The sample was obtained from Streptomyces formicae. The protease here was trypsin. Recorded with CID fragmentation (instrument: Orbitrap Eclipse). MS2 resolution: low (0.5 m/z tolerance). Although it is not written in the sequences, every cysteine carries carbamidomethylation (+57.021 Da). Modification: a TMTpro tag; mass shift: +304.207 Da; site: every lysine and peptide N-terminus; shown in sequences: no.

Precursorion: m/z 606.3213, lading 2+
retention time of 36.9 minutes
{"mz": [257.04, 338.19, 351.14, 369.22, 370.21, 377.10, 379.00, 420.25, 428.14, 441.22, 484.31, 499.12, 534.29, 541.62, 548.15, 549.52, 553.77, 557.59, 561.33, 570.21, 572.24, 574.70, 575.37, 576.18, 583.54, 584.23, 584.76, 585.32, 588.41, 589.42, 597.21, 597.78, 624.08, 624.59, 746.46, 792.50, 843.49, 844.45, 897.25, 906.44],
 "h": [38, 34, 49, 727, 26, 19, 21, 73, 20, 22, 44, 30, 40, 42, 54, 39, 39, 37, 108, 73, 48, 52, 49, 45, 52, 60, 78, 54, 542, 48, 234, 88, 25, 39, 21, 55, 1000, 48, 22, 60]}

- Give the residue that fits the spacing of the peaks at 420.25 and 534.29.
  The distance between the peaks is 114.04, which fits the residue mass of asparagine (N), 114.04.

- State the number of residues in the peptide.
  8 amino acid residues.

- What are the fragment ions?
  y3 +PPR = 369.22; y4 +D = 484.31; y7 +NPP = 792.50; b1 +D = 420.25; b2 +N = 534.29; b5 +PPD = 843.49; y3-H2O = 351.14; precursor-H2O++ = 597.21; y3 13C = 370.21; b5 13C = 844.45

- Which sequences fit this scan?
  #1 DNPPDPPR	0.90

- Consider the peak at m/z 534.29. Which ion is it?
  The ion observed at m/z 534.29 is b2. It represents the first 2 residues (DN), charge 1+.

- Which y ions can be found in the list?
  y3, y4 and y7.

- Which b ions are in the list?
  b1, b2 and b5.

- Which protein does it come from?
  RNA polymerase-binding protein RbpA (rbpA, A0ABY3WSX2), residues 69 to 76.